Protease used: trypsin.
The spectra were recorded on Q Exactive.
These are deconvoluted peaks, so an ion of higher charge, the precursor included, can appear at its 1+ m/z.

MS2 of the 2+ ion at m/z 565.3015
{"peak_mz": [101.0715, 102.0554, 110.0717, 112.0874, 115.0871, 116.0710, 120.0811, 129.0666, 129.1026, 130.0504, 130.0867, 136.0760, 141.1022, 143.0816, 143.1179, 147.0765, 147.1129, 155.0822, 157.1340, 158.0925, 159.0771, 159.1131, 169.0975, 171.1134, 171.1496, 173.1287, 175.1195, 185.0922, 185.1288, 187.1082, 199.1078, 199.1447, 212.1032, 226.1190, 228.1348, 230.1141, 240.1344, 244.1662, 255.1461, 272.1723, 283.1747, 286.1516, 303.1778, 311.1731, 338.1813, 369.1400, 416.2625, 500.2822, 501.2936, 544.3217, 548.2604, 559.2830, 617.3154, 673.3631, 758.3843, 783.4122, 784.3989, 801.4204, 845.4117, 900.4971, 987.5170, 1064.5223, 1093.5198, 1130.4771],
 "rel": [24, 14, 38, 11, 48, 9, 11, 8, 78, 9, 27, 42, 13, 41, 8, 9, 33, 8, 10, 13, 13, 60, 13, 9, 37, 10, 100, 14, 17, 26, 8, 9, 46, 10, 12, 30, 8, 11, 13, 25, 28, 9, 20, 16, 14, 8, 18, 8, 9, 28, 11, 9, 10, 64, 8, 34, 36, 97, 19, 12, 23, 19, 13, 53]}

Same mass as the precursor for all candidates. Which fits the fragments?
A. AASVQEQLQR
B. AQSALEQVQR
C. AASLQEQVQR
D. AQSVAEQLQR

AASVQEQLQR, option A. Matched fragment ions of the b and y series: 10 for A, 2 for B, 6 for C and 5 for D.

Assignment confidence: 99%
Peak labels:
y1 175.1195
y6 801.4204
y5 673.3631
internal SV-CO 159.1131
a2 115.0871
b3-H2O 212.1032
b2 143.0816
y6-NH3 784.3989
y6-H2O 783.4122
b3 230.1141
y4 544.3217
internal SV 187.1082
immonium Q 101.0715
y8 987.5170
y2 303.1778
y3 416.2625
b4-H2O 311.1731
immonium E 102.0554
y1-NH3 158.0925
internal AS 159.0771
internal SV-H2O 169.0975
internal VQ 228.1348
y7 900.4971
immonium R-NH3 112.0874
y2-NH3 286.1516